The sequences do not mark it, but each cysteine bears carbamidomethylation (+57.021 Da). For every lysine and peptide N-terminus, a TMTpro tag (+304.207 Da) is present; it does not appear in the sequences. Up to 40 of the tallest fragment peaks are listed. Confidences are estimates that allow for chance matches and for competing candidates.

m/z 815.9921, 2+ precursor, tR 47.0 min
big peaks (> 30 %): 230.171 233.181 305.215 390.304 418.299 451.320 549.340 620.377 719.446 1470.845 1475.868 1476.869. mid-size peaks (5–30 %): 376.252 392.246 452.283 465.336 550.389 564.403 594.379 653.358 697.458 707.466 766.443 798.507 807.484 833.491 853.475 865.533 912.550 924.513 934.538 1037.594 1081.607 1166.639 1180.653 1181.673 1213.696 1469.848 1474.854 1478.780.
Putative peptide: SFNLSALE[+14.0157]K
Assignment confidence: 0.90
Other contenders: n/a
Calculated mass: 1629.9587 Da
Precursor mass error: +6.7 ppm
Order not shown by the fragments: F2-N3
Fragment ions: 451.320 = y1 +K, 594.379 = y2 +E[+14.0157], 707.466 = y3 +L, 865.533 = y5 +SA, 392.246 = b1 +S, 653.358 = b3 +FN, 766.443 = b4 +L, 853.475 = b5 +S, 924.513 = b6 +A, 1037.594 = b7 +L, 1180.653 = b8 +E[+14.0157], 305.215 = tag ion

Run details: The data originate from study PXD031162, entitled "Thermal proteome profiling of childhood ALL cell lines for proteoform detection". Source species: Homo sapiens. Sample conditions: material: cells; health: childhood B cell precursor acute lymphoblastic leukemia; extract: soluble protein after heat treatment; fraction: 56. Proteolytic enzyme: trypsin. Which instrument and fragmentation? Q Exactive HF and HCD.